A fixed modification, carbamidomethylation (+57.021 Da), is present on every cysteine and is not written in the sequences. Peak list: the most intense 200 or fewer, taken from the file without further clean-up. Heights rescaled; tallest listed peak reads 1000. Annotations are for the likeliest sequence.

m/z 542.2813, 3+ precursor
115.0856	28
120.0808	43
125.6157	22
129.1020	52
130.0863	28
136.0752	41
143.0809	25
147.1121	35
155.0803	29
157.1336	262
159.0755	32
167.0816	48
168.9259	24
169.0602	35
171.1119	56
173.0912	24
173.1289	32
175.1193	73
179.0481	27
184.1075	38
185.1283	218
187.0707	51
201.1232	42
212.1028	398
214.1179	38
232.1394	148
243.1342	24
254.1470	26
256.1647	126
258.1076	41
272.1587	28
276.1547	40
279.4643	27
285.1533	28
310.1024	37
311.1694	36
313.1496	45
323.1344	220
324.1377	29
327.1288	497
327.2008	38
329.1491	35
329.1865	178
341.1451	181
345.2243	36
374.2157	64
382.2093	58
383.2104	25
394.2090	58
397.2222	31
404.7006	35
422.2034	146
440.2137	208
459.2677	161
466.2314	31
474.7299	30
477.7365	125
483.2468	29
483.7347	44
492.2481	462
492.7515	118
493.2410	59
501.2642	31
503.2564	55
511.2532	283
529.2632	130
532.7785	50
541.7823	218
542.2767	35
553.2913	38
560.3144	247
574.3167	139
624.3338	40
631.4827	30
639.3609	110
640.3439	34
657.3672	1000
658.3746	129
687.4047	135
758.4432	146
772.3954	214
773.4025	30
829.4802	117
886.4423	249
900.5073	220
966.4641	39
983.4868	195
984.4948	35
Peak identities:
y6	657.3672
int PND	327.1288
y9++	492.2481
int PN	212.1028
b6-H2O	511.2532
y8	886.4423
y5	560.3144
y7	772.3954
b5-H2O	440.2137
y9	983.4868
b4-H2O	341.1451
y6++	329.1865
y4	459.2677
y2	232.1394
b6	529.2632
y6 iso1	658.3746
y9++ iso1	492.7515
y6-H2O	639.3609
y1	175.1193
int VA	171.1119
b2	187.0707
int PTN	313.1496
y9-NH3++	483.7347
int TV	201.1232
b3	258.1076
b7-H2O	624.3338
y9-NH3	966.4641
int PN-CO	184.1075
y3	345.2243
y9 iso1	984.4948
prec+++	542.2767
b2-H2O	169.0602
y6-NH3	640.3439
a2	159.0755
int TV-CO	173.1289
a6	501.2642
y7 iso1	773.4025
int AT-H2O	155.0803
y9-H2O++	483.2468
int ATV	272.1587
int NLG	285.1533
int AT	173.0912
Proposed peptides:
- EGATVAIPNDPTNLGR - very strong
Modified residues: none | Precursor error: +0.3 ppm | Bond coverage: 12 of 15 | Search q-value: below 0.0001 | Species: Escherichia coli | Precursor neutral mass: 1623.822 Da
Apparently also in the isolation window: ALAAALGQIEK (2+, m/z 542.82): y1 147.1121, b2 185.1283, b3 256.1647, y2 276.1547, b4 327.2008, y5 574.3167, y6 687.4047, y7 758.4432, y8 829.4802

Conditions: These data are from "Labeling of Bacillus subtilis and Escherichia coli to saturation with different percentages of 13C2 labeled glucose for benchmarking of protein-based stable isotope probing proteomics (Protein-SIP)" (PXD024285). Organisms in this study: Escherichia coli and Bacillus subtilis subsp. subtilis 6051-HGW. Recorded for this sample: strain: K12; material: cells; medium: M9 minimal medium with glucose; treatment: glucose-2-13C labeling; dose: 0% 13C2 glucose (natural abundance). Digestion: trypsin. Note that the data were acquired on Q Exactive Plus with HCD fragmentation.